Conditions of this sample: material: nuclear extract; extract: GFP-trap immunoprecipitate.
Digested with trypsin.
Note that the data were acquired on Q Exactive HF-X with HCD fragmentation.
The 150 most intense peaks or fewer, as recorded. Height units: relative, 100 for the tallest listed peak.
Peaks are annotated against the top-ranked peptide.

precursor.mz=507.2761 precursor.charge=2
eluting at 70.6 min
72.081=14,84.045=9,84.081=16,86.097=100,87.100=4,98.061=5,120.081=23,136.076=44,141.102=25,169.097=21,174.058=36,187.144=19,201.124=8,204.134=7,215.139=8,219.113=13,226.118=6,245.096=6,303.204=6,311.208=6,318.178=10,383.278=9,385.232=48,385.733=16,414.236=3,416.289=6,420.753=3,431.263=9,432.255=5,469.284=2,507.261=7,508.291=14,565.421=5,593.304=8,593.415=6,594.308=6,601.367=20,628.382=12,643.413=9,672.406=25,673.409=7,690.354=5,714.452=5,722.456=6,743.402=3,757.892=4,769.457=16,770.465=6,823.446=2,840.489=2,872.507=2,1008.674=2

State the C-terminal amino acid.
K (lysine).

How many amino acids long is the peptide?
The peptide is 10 residues long.

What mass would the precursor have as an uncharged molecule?
Taking the proton mass 1.00728 off the m/z and then multiplying by 2 gives 1012.538 Da.

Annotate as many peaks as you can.
y(2) +GK 204.13
y(3) +N 318.18
y(4) +L 431.26
y(6) +GI 601.37
y(7) +A 672.41
y(8) +P 769.46
y(8) 2+ 385.23
y(9) +A 840.49
y(9) 2+ 420.75
b(1) +(+42.01)-M 174.06
b(2) +A 245.10
y(4)-NH3 414.24
int(AP-CO) 141.10
int(AP) 169.10
int(PAG) 226.12
K-NH3 immonium 84.08
L/I immonium 86.10
L/I immonium iso1 87.10
y(8) 2+ iso1 385.73
y(7) iso1 673.41
y(8) iso1 770.47

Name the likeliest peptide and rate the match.
(+42.01)-MAPAGILNGK
Reliability: 99%

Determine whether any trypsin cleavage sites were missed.
No.